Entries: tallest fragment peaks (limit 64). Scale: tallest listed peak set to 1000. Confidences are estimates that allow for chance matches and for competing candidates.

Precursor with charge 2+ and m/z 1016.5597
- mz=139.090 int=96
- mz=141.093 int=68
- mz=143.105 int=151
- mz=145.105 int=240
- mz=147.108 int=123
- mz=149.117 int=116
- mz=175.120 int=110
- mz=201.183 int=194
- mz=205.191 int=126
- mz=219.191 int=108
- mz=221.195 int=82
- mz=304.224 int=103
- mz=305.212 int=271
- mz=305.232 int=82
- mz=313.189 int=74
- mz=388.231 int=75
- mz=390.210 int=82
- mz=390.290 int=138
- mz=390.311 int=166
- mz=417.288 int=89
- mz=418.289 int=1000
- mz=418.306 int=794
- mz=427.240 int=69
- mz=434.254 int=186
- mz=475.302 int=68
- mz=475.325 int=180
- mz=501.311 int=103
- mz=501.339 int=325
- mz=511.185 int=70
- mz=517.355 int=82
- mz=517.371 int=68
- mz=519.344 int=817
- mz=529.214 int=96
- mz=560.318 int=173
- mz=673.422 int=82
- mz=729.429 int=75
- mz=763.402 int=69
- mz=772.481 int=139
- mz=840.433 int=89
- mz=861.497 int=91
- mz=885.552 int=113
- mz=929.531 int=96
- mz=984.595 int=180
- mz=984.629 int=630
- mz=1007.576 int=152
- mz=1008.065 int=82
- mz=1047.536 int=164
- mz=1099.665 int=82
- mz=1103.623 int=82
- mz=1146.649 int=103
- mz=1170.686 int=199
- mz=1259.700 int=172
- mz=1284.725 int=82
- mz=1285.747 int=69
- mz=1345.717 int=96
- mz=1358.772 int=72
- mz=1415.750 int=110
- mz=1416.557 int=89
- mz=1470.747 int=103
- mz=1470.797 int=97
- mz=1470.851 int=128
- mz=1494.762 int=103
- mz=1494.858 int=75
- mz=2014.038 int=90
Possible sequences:
#1 (+304.21)-EQGSGLQVAEELVAAAR [90%]
Formula: C79[13C]7H146N25[15N]O30
Theoretical neutral mass: 2031.0903 Da
Share of listed intensity explained: 8%
Bonds covered: 5 of 16
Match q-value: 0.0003
Residues whose order the peaks leave open: G3-E10, E11-V13
Peak labels: 305.21: intact tag; 434.25: b1; 175.12: y1; 1470.80: y15; 388.23: y4; 729.43: y7

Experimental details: The sample was sourced from Felis catus. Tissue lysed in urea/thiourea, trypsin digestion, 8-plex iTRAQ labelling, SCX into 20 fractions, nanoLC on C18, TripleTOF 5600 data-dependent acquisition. Recorded for this sample: time: 7 days post-infection. Digest: trypsin. Spectra from TripleTOF 5600.